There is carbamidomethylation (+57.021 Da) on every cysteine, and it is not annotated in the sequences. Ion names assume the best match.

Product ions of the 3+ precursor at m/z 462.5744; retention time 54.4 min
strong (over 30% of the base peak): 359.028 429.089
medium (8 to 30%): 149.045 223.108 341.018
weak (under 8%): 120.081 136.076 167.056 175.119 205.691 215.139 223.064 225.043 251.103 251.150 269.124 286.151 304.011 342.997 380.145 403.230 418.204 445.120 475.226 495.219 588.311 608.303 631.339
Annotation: y1 +R (175.119), y3 +ID (403.230), y5 +DI (631.339), b2 +IH (251.150), b4 +ED (495.219), b5 +I (608.303), F immonium (120.081)
Possible identities: {"IHEDIFDIIDR": "fairly confident"}
Modifications: none | Molecular formula: C62H96N16O20 | Calculated mass: 1384.6987 Da | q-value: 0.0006 | Measured neutral mass: 1384.701 Da | Order not shown by the fragments: I1-H2, E3-D4, D7-I8, I9-D10

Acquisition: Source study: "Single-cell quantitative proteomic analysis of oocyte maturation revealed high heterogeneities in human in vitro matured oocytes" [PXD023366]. The biological material was derived from Homo sapiens. Single oocytes lysed in RapiGest, reduced with DTT, alkylated with iodoacetamide, digested with trypsin, desalted on StageTips; label-free LC-MS/MS on a Q Exactive HF. Conditions of this sample: material: oocyte (single cell); time: germinal vesicle stage; treatment: none (immature). Proteolytic enzyme: trypsin. Mass spectrometer Q Exactive HF, fragmentation HCD.